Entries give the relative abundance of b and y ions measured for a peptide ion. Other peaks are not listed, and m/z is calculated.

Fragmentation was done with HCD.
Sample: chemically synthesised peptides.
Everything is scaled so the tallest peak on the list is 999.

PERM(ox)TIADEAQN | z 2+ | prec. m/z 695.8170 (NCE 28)
[133.0608,254] "y_1"; [227.1026,54] "b_2"; [261.1194,605] "y_2"; [332.1565,204] "y_3";
[372.6891,22] "b_6(2+)"; [383.2037,47] "b_3"; [408.2076,32] "b_7(2+)"; [461.1991,67] "y_4";
[465.7211,432] "b_8(2+)"; [530.2391,787] "b_4"; [530.2424,787] "b_9(2+)"; [565.7610,762] "b_10(2+)";
[576.2260,53] "y_5"; [629.7902,999] "b_11(2+)"; [631.2868,71] "b_5"; [647.2631,97] "y_6";
[744.3709,303] "b_6"; [760.3472,16] "y_7"; [815.4080,239] "b_7"; [861.3948,6] "y_8";
[930.4349,236] "b_8"; [1059.4775,277] "b_9"; [1130.5146,518] "b_10"; [1164.5314,17] "y_10";
[1258.5732,87] "b_11"; [1293.5740,7] "y_11"

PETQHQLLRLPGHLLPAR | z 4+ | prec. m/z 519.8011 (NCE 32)
[175.1190,357] "y_1"; [227.1026,233] "b_2"; [328.1503,47] "b_3"; [343.2088,999] "y_3";
[353.7216,70] "y_6(2+)"; [361.1668,94] "b_6(2+)"; [430.7587,37] "y_8(2+)"; [456.2089,40] "b_4";
[456.2929,649] "y_4"; [495.3122,43] "y_13(3+)"; [503.2758,407] "b_13(3+)"; [540.9985,383] "y_14(3+)";
[552.3015,85] "b_9(2+)"; [565.3513,45] "y_10(2+)"; [569.3770,422] "y_5"; [578.6652,63] "b_15(3+)";
[593.2678,67] "b_5"; [608.8435,129] "b_10(2+)"; [617.3672,625] "y_16(3+)"; [621.8933,102] "y_11(2+)";
[660.3814,394] "y_17(3+)"; [678.4354,224] "y_12(2+)"; [685.8806,630] "b_12(2+)"; [742.4646,308] "y_13(2+)";
[754.4100,571] "b_13(2+)"; [810.9941,171] "y_14(2+)"; [860.5101,83] "y_8"

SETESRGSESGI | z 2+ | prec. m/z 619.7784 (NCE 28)
[132.1019,254] "y_1"; [189.1234,382] "y_2"; [217.0819,680] "b_2"; [276.1554,230] "y_3";
[318.1296,129] "b_3"; [374.1670,10] "b_7(2+)"; [405.1980,22] "y_4"; [417.6830,22] "b_8(2+)";
[447.1722,30] "b_4"; [482.2043,30] "b_9(2+)"; [492.2300,7] "y_5"; [511.7411,154] "y_10(2+)";
[525.7203,46] "b_10(2+)"; [549.2515,26] "y_6"; [554.2311,60] "b_11(2+)"; [576.2624,10] "y_11(2+)";
[690.3053,104] "b_6"; [705.3526,63] "y_7"; [747.3268,116] "b_7"; [792.3846,347] "y_8";
[834.3588,212] "b_8"; [921.4272,327] "y_9"; [963.4014,511] "b_9"; [1022.4749,999] "y_10";
[1050.4335,360] "b_10"; [1107.4548,411] "b_11"

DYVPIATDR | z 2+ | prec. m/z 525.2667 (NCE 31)
[175.1190,71] "y_1"; [279.0975,439] "b_2"; [290.1459,5] "y_2"; [336.6874,342] "y_6(2+)";
[378.1660,40] "b_3"; [386.2216,29] "y_7(2+)"; [391.1936,17] "y_3"; [462.2307,156] "y_4";
[575.3148,65] "y_5"; [672.3675,999] "y_6"; [771.4359,63] "y_7"

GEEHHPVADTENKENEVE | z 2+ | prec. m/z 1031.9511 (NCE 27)
[247.1288,23] "y_2"; [453.1729,204] "b_4"; [490.2144,24] "y_4"; [590.2318,682] "b_5";
[619.2570,33] "y_5"; [687.2845,29] "b_6"; [722.8262,45] "b_13(2+)"; [747.3519,54] "y_6";
[786.3529,125] "b_7"; [787.3475,129] "b_14(2+)"; [805.8683,76] "y_14(2+)"; [844.3690,161] "b_15(2+)";
[857.3900,93] "b_8"; [861.3948,67] "y_7"; [874.3977,127] "y_15(2+)"; [908.8903,577] "b_16(2+)";
[938.9190,162] "y_16(2+)"; [958.4245,999] "b_17(2+)"; [972.4170,235] "b_9"; [990.4374,23] "y_8";
[1073.4647,42] "b_10"; [1091.4851,154] "y_9"; [1202.5072,73] "b_11"; [1206.5121,34] "y_10";
[1277.5492,74] "y_11"; [1316.5502,71] "b_12"; [1444.6451,61] "b_13"; [1473.6704,342] "y_13";
[1573.6877,22] "b_14"; [1610.7292,60] "y_14"

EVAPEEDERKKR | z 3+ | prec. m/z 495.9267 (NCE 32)
[175.1190,87] "y_1"; [229.1183,69] "b_2"; [294.2086,17] "y_4(2+)"; [300.1554,7] "b_3";
[303.2139,6] "y_2"; [358.7299,237] "y_5(2+)"; [416.2434,26] "y_6(2+)"; [431.3089,10] "y_3";
[480.7647,104] "y_7(2+)"; [545.2860,218] "y_8(2+)"; [587.4100,11] "y_4"; [593.8124,999] "y_9(2+)";
[629.3309,657] "y_10(2+)"; [678.8651,31] "y_11(2+)"; [716.4526,13] "y_5"

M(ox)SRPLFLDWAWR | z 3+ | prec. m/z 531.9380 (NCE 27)
[175.1190,78] "y_1"; [216.6213,7] "y_3(2+)"; [301.1600,111] "b_5(2+)"; [309.6610,103] "y_4(2+)";
[361.1983,278] "y_2"; [367.1745,42] "y_5(2+)"; [374.6942,173] "b_6(2+)"; [391.1758,45] "b_3";
[423.7165,39] "y_6(2+)"; [431.2362,99] "b_7(2+)"; [432.2354,570] "y_3"; [488.7497,95] "b_8(2+)";
[497.2507,8] "y_7(2+)"; [581.7893,33] "b_9(2+)"; [601.3126,481] "b_5"; [602.3191,128] "y_9(2+)";
[617.3079,17] "b_10(2+)"; [618.3147,659] "y_4"; [680.3697,20] "y_10(2+)"; [723.8857,59] "y_11(2+)";
[733.3416,999] "y_5"; [748.3810,866] "b_6"; [846.4257,237] "y_6"; [861.4651,121] "b_7";
[976.4921,240] "b_8"; [993.4941,35] "y_7"; [1162.5714,5] "b_9"

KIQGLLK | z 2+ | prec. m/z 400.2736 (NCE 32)
[147.1128,999] "y_1"; [242.1863,198] "b_2"; [260.1969,472] "y_2"; [370.2449,66] "b_3";
[373.2809,69] "y_3"; [427.2664,161] "b_4"; [430.3024,416] "y_4"; [540.3504,616] "b_5";
[558.3610,536] "y_5"; [653.4344,123] "b_6"; [671.4450,856] "y_6"

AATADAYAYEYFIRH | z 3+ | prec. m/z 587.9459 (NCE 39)
[143.0815,698] "b_2"; [156.0768,533] "y_1"; [244.1292,229] "b_3"; [286.6688,56] "y_4(2+)";
[312.1779,439] "y_2"; [315.1663,19] "b_4"; [368.2005,41] "y_5(2+)"; [425.2619,405] "y_3";
[430.1932,59] "b_5"; [432.7218,23] "y_6(2+)"; [501.2303,14] "b_6"; [514.2534,61] "y_7(2+)";
[549.7720,43] "y_8(2+)"; [572.3303,678] "y_4"; [631.3036,26] "y_9(2+)"; [664.2937,17] "b_7";
[735.3937,999] "y_5"; [864.4363,759] "y_6"; [1027.4996,758] "y_7"; [1098.5367,709] "y_8";
[1261.6000,230] "y_9"; [1332.6372,64] "y_10"; [1447.6641,55] "y_11"

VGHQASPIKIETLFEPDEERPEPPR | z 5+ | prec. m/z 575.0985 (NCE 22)
[175.1190,6] "y_1"; [290.6455,17] "b_6(2+)"; [294.1561,8] "b_3"; [294.1594,8] "y_7(3+)";
[369.2245,20] "y_3"; [376.2141,8] "y_6(2+)"; [407.8668,530] "y_10(3+)"; [421.2348,10] "b_12(3+)";
[422.2146,8] "b_4"; [440.7354,24] "y_7(2+)"; [450.8810,7] "y_11(3+)"; [458.9295,11] "b_13(3+)";
[493.2518,17] "b_5"; [499.9038,20] "y_12(3+)"; [505.2567,47] "y_8(2+)"; [507.9523,16] "b_14(3+)";
[550.9665,28] "b_15(3+)"; [562.7702,64] "y_9(2+)"; [580.2838,49] "b_6"; [580.8248,24] "b_11(2+)";
[595.3198,14] "y_5"; [611.2966,999] "y_10(2+)"; [631.3486,172] "b_12(2+)"; [675.8179,121] "y_11(2+)";
[677.3365,17] "b_7"; [687.8906,311] "b_13(2+)"; [694.6882,21] "y_17(3+)"; [749.3521,97] "y_12(2+)";
[761.4248,165] "b_14(2+)"; [764.7339,10] "y_19(3+)"; [790.4206,33] "b_8"; [805.8941,10] "y_13(2+)";
[825.9461,90] "b_15(2+)"

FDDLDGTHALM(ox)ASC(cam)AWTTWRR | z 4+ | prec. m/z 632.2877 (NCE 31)
[175.1190,427] "y_1"; [263.1026,900] "b_2"; [360.2010,111] "y_5(2+)"; [378.1296,830] "b_3";
[453.2407,113] "y_6(2+)"; [568.7745,112] "y_8(2+)"; [588.2803,770] "y_14(3+)"; [618.3470,150] "y_4";
[621.9629,115] "y_15(3+)"; [640.9700,743] "y_16(3+)"; [647.8091,301] "y_10(2+)"; [679.3124,830] "y_17(3+)";
[717.0070,458] "y_18(3+)"; [721.3268,466] "y_11(2+)"; [755.3494,999] "y_19(3+)"; [777.8688,539] "y_12(2+)";
[793.6917,826] "y_20(3+)"; [813.3874,708] "y_13(2+)"; [881.9169,348] "y_14(2+)"; [932.4407,119] "y_15(2+)";
[960.9514,328] "y_16(2+)"; [1018.4649,380] "y_17(2+)"

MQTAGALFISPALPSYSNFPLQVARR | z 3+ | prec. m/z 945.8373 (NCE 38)
[175.1190,829] "y_1"; [260.1064,987] "b_2"; [361.1540,446] "b_3"; [432.1911,107] "b_4";
[560.2497,184] "b_6"; [675.8675,74] "y_11(2+)"; [767.9099,699] "y_13(2+)"; [820.4022,57] "b_8";
[824.4519,185] "y_14(2+)"; [839.5210,141] "y_7"; [859.9705,105] "y_15(2+)"; [908.4968,999] "y_16(2+)";
[952.0129,868] "y_17(2+)"; [986.5894,85] "y_8"; [1008.5549,728] "y_18(2+)"; [1082.0891,692] "y_19(2+)";
[1138.6311,468] "y_20(2+)"; [1174.1497,192] "y_21(2+)"; [1202.6604,474] "y_22(2+)"; [1238.1790,255] "y_23(2+)";
[1288.7029,296] "y_24(2+)"; [1534.8125,300] "y_13"

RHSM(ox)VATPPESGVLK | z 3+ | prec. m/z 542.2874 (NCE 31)
[147.1128,156] "y_1"; [191.1033,27] "b_3(2+)"; [260.1969,55] "y_2"; [264.6210,508] "b_4(2+)";
[294.1673,64] "b_2"; [314.1552,946] "b_5(2+)"; [349.6738,388] "b_6(2+)"; [359.2653,9] "y_3";
[365.2107,116] "y_7(2+)"; [381.1993,40] "b_3"; [400.1976,144] "b_7(2+)"; [413.7371,999] "y_8(2+)";
[416.2867,20] "y_4"; [448.7240,25] "b_8(2+)"; [503.3188,88] "y_5"; [528.2347,291] "b_4";
[627.3032,176] "b_5"; [632.3614,49] "y_6"; [698.3403,247] "b_6"; [729.4141,624] "y_7";
[799.3879,282] "b_7"; [826.4669,839] "y_8"; [927.5146,237] "y_9"; [998.5517,27] "y_10"

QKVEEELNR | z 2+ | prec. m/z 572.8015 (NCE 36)
[175.1190,129] "y_1"; [257.1608,26] "b_2"; [289.1619,60] "y_2"; [356.2292,77] "b_3";
[372.1821,6] "b_6(2+)"; [402.2459,160] "y_3"; [508.7722,81] "y_8(2+)"; [531.2885,252] "y_4";
[614.3144,2] "b_5"; [660.3311,383] "y_5"; [789.3737,744] "y_6"; [888.4421,999] "y_7";
[970.4840,8] "b_8"; [1016.5371,29] "y_8"